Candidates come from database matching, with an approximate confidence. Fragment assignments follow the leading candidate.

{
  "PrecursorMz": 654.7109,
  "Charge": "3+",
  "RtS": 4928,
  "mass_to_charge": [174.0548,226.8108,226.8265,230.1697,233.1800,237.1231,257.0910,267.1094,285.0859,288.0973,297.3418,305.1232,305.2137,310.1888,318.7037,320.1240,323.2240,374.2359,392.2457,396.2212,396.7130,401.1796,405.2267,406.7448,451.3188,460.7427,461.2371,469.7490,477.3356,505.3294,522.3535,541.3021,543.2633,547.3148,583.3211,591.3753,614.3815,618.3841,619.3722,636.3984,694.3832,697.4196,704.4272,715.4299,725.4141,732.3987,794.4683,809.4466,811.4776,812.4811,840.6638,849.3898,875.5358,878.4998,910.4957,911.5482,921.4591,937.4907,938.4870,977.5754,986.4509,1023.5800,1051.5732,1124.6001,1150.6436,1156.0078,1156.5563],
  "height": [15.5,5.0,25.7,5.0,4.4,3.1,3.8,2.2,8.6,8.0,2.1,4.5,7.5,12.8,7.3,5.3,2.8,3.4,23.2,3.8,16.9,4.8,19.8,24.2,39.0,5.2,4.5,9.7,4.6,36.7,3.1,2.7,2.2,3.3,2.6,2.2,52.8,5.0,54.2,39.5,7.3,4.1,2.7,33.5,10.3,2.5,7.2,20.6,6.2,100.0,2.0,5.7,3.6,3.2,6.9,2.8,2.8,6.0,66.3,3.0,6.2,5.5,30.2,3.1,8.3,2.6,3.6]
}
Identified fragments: 305.1232 [int. NW(kyn)] | 305.2137 [intact tag] | 320.1240 [int. W(kyn)E] | 392.2457 [b1] | 406.7448 [y4²⁺] | 451.3188 [y1] | 461.2371 [int. VPTY] | 477.3356 [a2] | 505.3294 [b2] | 591.3753 [a3] | 614.3815 [y2] | 619.3722 [b3] | 697.4196 [y3-H2O] | 715.4299 [y3] | 794.4683 [y4-H2O] | 809.4466 [b4] | 812.4811 [y4] | 910.4957 [a5] | 911.5482 [y5] | 921.4591 [b5-NH3] | 938.4870 [b5] | 1023.5800 [a6] | 1051.5732 [b6] | 1150.6436 [b7]
Potential peptides:
  (tmtpro)-SLNW(kyn)ELVPTYK(tmtpro) [0.90]
Modifications: a TMTpro tag on the N-terminus, oxidation to kynurenine on W4 and a TMTpro tag on K11 | Chemical formula: C79[13C]14H146N16[15N]4O25 | Backbone bonds with an ion: 10 of 10 | Organism: Bdellovibrio bacteriovorus | Measured neutral mass: 1961.111 Da | Residues the ladder does not order: none

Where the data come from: Protease: trypsin. Acquisition instrument: Orbitrap Fusion Lumos.